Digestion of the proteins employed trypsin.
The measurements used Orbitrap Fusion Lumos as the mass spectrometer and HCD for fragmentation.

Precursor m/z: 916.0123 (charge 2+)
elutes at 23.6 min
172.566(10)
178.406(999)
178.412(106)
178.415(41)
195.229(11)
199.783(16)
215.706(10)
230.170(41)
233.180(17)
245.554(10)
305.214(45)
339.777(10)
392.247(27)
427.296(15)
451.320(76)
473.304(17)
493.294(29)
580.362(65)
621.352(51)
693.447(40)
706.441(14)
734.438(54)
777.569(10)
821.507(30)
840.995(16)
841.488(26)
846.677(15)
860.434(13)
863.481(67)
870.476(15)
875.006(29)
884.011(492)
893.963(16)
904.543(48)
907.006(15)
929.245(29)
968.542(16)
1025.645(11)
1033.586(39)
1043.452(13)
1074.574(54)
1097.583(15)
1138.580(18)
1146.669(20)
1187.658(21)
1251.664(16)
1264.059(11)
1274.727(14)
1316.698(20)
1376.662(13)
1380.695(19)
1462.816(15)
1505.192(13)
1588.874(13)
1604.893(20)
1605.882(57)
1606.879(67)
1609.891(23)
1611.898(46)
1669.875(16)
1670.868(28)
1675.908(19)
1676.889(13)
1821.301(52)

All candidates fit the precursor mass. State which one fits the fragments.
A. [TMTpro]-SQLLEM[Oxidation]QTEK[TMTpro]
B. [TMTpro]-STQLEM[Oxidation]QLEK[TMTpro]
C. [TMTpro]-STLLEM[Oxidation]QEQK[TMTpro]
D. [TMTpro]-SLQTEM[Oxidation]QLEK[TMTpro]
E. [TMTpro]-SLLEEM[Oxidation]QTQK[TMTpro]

Result: B, [TMTpro]-STQLEM[Oxidation]QLEK[TMTpro].

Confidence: 0.99
Peak annotations: intact tag 305.214; b1 392.247; y1 451.320; b2 493.294; y2 580.362; b3 621.352; y3 693.447; a4 706.441; b4 734.438; y4 821.507; b5 863.481; p-CH4SO(2+) 884.011; y5-CH4SO 904.543; p-H2O(2+) 907.006; y5 968.542; y6-CH4SO 1033.586; b7-CH4SO 1074.574; y6 1097.583; b7 1138.580; y7-CH4SO 1146.669; b8-CH4SO 1187.658; b8 1251.664; y8-CH4SO 1274.727; b9-CH4SO 1316.698; b9 1380.695